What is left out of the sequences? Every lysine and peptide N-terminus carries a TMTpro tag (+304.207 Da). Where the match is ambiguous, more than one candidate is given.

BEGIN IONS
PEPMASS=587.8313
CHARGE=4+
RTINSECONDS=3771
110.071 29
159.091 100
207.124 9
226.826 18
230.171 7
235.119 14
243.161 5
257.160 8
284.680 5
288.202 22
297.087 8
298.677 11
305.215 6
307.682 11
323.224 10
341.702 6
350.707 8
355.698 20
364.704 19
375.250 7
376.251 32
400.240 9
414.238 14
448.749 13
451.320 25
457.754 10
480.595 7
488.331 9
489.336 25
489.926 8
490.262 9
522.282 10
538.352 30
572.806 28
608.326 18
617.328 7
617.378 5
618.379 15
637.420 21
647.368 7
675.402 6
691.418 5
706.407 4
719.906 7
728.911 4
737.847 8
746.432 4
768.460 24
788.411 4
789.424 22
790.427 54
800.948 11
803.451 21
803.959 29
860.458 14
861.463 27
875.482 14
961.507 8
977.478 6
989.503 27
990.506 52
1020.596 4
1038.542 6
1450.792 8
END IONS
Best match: AHTNVSFTAPHLMVSK [0.99]
Elemental formula: C93[13C]14H172N24[15N]4O28S | Theoretical neutral mass: 2347.2968 Da | Precursor error: -0.3 ppm | Matched intensity: 36% | Source protein: Putative exported protein (Bd3088, Q6MIR2) | Residues: 28-43 | Organism: Bdellovibrio bacteriovorus | Observed mass: 2347.296 Da | Residues whose order the peaks leave open: F7-A9, P10-H11
What each peak is:
* 451.32 = y1
* 538.35 = y2
* 637.42 = y3
* 768.46 = y4
* 376.25 = b1
* 257.16 = b2^2
* 307.68 = b3^2
* 364.70 = b4^2
* 414.24 = b5^2
* 457.75 = b6^2
* 617.33 = b9^2
* 489.93 = b11^3
* 298.68 = b3-H2O^2
* 355.70 = b4-H2O^2
* 448.75 = b6-H2O^2
* 522.28 = b7-H2O^2
* 572.81 = b8-H2O^2
* 608.33 = b9-H2O^2
* 110.07 = imm. H
* 305.22 = tag ion
* 490.26 = b11^3 isotope

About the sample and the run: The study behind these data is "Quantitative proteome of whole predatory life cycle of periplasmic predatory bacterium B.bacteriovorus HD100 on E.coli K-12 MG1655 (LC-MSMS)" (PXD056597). Species sampled: Bdellovibrio bacteriovorus HD100. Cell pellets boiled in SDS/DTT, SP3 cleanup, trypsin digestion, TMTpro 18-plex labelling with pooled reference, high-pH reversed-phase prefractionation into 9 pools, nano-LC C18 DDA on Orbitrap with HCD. Experimental condition: strain: HD100 and K-12 MG1655; material: cell pellet; genotype: wild type; medium: Ca/HEPES buffer. The digestion used trypsin. The spectra were recorded on Orbitrap Fusion Lumos.